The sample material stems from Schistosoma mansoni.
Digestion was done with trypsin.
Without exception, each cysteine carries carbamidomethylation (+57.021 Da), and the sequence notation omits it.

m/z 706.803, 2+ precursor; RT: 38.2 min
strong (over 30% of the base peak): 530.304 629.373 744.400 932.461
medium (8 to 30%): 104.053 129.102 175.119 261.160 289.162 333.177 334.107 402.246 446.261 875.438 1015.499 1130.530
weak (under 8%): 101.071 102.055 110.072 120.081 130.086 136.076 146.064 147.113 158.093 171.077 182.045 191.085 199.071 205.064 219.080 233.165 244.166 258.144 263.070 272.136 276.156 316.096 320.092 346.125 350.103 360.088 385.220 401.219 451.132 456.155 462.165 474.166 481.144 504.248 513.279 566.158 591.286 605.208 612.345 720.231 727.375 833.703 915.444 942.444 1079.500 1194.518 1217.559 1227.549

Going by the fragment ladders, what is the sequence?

The neutral mass calculated from the precursor m/z 706.803 and charge 2+ is 1411.591 Da.

Here is the y series, read from the C-terminus and starting from water plus a proton (19.018):
y1 175.119: +156.101 = R
y2 289.162: +114.043 = N
y3 402.246: +113.084 = L/I
y4 530.304: +128.058 = Q
y5 629.373: +99.069 = V
y6 744.400: +115.027 = D
y7 875.438: +131.038 = M
y8 932.461: +57.023 = G
y9 1079.500: +147.039 = M(+15.99)
y10 1194.518: +115.018 = D
What is left from the last y ion to MH+: 218.08 = a gap consistent with A + M(+15.99), or M + S

With a proton (1.007) as the starting point, the b ladder from the N-terminus reads:
b2 219.080: +218.073 = a gap consistent with A + M(+15.99), or M + S
b3 334.107: +115.027 = D
b4 481.144: +147.037 = M(+15.99)

Reading, N- to C-terminus: [218.073 Da]DM[+15.9949]GMDVQLNR (unresolved stretches are given as masses). Any L could be I.

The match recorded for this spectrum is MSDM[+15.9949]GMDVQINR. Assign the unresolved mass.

218.073 Da is MS, whose residues add up to 218.073.
Total: 1411.589 Da calculated, 1411.591 Da from the precursor.

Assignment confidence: very high, 99%
Fragment annotation: 101.071 -> imm(Q), 104.053 -> imm(M), 158.093 -> y1-NH3, 175.119 -> y1, 191.085 -> a2, 205.064 -> internal M[+15.9949]G, 219.080 -> b2, 263.070 -> internal DM[+15.9949], 272.136 -> y2-NH3, 289.162 -> y2, 316.096 -> b3-H2O, 320.092 -> internal DM[+15.9949]G, 334.107 -> b3, 350.103 -> internal SDM[+15.9949], 385.220 -> y3-NH3, 402.246 -> y3, 451.132 -> internal DM[+15.9949]GM, 474.166 -> b5-CH4SO, 481.144 -> b4, 513.279 -> y4-NH3, 530.304 -> y4, 605.208 -> b6-CH4SO, 612.345 -> y5-NH3, 629.373 -> y5, 720.231 -> b7-CH4SO, 727.375 -> y6-NH3, 744.400 -> y6, 875.438 -> y7, 915.444 -> y8-NH3, 932.461 -> y8, 1015.499 -> y9-CH4SO, 1079.500 -> y9, 1130.530 -> y10-CH4SO, 1194.518 -> y10, 1217.559 -> y11-CH4SO